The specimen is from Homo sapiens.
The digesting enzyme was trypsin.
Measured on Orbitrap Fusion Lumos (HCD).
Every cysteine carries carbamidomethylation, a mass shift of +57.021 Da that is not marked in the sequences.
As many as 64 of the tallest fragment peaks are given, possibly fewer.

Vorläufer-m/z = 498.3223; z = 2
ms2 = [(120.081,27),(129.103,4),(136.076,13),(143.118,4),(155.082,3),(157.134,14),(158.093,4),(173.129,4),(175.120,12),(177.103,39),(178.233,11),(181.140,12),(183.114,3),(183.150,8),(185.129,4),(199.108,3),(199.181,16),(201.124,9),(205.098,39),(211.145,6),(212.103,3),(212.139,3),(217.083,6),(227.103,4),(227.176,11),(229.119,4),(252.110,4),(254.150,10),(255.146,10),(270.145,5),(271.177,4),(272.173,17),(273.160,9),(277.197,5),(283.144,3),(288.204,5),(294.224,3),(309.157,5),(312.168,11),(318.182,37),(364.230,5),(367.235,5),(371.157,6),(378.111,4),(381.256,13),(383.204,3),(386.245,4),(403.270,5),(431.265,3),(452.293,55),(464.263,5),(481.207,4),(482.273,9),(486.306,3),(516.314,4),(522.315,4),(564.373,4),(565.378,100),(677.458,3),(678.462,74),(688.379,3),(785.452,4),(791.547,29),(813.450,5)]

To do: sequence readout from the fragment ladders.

The neutral mass of the precursor (m/z 498.3223, 2+) is 994.630 Da.

y ladder (C-terminus first), start = water + proton (19.018):
y1 181.140: +162.122 = R(+6.02)
y2 294.224: +113.084 = L/I
y3 381.256: +87.032 = S
y4 452.293: +71.037 = A
y5 565.378: +113.085 = L/I
y6 678.462: +113.084 = L/I
y7 791.547: +113.085 = L/I
Last y ion to whole peptide (MH+): 204.09 = possibly F + G (order not shown)

b series, N-terminal residue first, counted from a proton (1.007):
b2 205.098: +204.091 = possibly F + G (order not shown)
b3 318.182: +113.084 = L/I
b4 431.265: +113.083 = L/I

That gives <gap 204.091>LLLASLR[Label:13C(6)]; these steps do not settle the rest. Leu and Ile weigh the same, so both are written L.

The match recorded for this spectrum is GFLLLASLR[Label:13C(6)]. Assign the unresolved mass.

204.091: GF, 204.090 by calculation
Its calculated mass is 994.627 Da, and the precursor gives 994.630.

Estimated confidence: very strong, 99%
Annotated peaks:
ion	m/z
imm. F	120.081
internal-LA-CO	157.134
internal-SL-CO	173.129
a2	177.103
y1	181.140
internal-SL-H2O	183.114
internal-LA	185.129
internal-LL-CO	199.181
internal-SL	201.124
b2	205.098
internal-LL	227.176
y2-NH3	277.197
y2	294.224
b3	318.182
y3-NH3	364.230
y3	381.256
a4	403.270
b4	431.265
y4	452.293
y5	565.378
y6	678.462
y7	791.547